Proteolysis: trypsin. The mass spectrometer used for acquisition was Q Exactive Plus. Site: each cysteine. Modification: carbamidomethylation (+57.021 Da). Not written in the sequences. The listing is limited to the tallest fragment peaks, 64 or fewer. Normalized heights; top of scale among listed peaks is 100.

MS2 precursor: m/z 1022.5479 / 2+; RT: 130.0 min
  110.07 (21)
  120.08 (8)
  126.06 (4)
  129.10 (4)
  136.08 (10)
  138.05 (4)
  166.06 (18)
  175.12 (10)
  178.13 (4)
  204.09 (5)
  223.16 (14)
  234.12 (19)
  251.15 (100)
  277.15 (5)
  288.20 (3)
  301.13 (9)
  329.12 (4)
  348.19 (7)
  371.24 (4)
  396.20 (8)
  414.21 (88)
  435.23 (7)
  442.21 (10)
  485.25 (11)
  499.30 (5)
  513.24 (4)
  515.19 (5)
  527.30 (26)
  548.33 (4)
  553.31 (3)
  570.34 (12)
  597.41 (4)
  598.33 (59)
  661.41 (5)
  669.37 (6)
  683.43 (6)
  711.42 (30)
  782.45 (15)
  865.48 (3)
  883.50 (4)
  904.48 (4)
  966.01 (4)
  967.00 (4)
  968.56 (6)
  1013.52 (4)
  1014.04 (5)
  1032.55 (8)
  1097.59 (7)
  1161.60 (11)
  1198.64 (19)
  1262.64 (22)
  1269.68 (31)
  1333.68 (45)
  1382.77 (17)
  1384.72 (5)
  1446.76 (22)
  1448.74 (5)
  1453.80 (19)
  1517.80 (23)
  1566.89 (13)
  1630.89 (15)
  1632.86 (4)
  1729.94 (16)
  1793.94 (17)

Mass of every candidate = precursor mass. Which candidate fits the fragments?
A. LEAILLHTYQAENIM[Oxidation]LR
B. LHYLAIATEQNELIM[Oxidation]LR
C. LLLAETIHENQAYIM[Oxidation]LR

Choice B (LHYLAIATEQNELIM[Oxidation]LR). How many b and y ions match? 5 for A, 21 for B and 5 for C.

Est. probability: 99%
Peak labels:
| m/z | ion |
|---|---|
| 175.12 | y1 |
| 288.20 | y2 |
| 548.33 | y4 |
| 661.41 | y5 |
| 904.48 | y7 |
| 1032.55 | y8 |
| 1161.60 | y9 |
| 1262.64 | y10 |
| 1333.68 | y11 |
| 1446.76 | y12 |
| 1517.80 | y13 |
| 1630.89 | y14 |
| 1793.94 | y15 |
| 966.01 | y16 2+ |
| 251.15 | b2 |
| 414.21 | b3 |
| 527.30 | b4 |
| 598.33 | b5 |
| 711.42 | b6 |
| 782.45 | b7 |
| 883.50 | b8 |
| 371.24 | y3-CH4SO |
| 597.41 | y5-CH4SO |
| 968.56 | y8-CH4SO |
| 1097.59 | y9-CH4SO |
| 1198.64 | y10-CH4SO |
| 1269.68 | y11-CH4SO |
| 1382.77 | y12-CH4SO |
| 1453.80 | y13-CH4SO |
| 1566.89 | y14-CH4SO |
| 1729.94 | y15-CH4SO |
| 396.20 | b3-H2O |
| 223.16 | a2 |
| 499.30 | a4 |
| 570.34 | a5 |
| 1014.04 | p-NH3 2+ |
| 277.15 | int. YL |
| 301.13 | int. HY |
| 348.19 | int. YLA |
| 485.25 | int. HYLA |
| 110.07 | immonium H |
| 136.08 | immonium Y |